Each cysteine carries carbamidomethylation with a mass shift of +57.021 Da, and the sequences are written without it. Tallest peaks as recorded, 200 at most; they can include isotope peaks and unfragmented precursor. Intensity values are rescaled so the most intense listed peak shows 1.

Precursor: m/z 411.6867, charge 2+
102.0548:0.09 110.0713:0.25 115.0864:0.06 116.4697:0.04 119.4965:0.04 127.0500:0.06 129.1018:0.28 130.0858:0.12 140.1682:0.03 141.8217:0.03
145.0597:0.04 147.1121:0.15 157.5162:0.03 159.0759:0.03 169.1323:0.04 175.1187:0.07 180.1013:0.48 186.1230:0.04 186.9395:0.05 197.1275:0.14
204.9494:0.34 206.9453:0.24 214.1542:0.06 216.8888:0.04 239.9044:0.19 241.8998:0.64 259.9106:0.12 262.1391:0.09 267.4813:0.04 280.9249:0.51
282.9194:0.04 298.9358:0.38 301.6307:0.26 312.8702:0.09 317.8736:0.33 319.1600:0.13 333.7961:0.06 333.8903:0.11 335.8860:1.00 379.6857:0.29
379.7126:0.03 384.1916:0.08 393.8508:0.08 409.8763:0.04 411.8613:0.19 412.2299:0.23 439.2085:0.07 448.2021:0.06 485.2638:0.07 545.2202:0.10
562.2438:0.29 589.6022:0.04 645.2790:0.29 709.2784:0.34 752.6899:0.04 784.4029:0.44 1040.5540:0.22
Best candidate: LM[+15.9949]NEGDK 0.90
PTMs: oxidation on M2; Mass error: -0.1 ppm; Share of listed intensity explained: 25%; Backbone bonds with an ion: 6 of 6; Precursor neutral mass: 821.359 Da; Residues whose order the peaks leave open: none
Peaks accounted for: y(1)+ at 147.1121; y(2)+ at 262.1391; y(3)+ at 319.1600; y(4)+ at 448.2021; y(5)+ at 562.2438; y(6)+ at 709.2784; y(1)-H2O+ at 129.1018; y(1)-NH3+ at 130.0858; y(5)-NH3+ at 545.2202; y(6)-CH4SO+ at 645.2790; b(2)-CH4SO+ at 197.1275; precursor-CH4SO++ at 379.6857; imm. E at 102.0548

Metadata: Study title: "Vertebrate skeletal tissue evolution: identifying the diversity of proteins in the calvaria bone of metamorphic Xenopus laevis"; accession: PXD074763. Taxon: Xenopus laevis. The sample: material: calvaria bone (frontoparietal); time: stage NF60 (metamorphic tadpole). The digest was prepared with trypsin. The mass spectrometer used for acquisition was Q Exactive HF-X. Where isotope peaks gave a fragment's charge, it was converted to its singly charged m/z.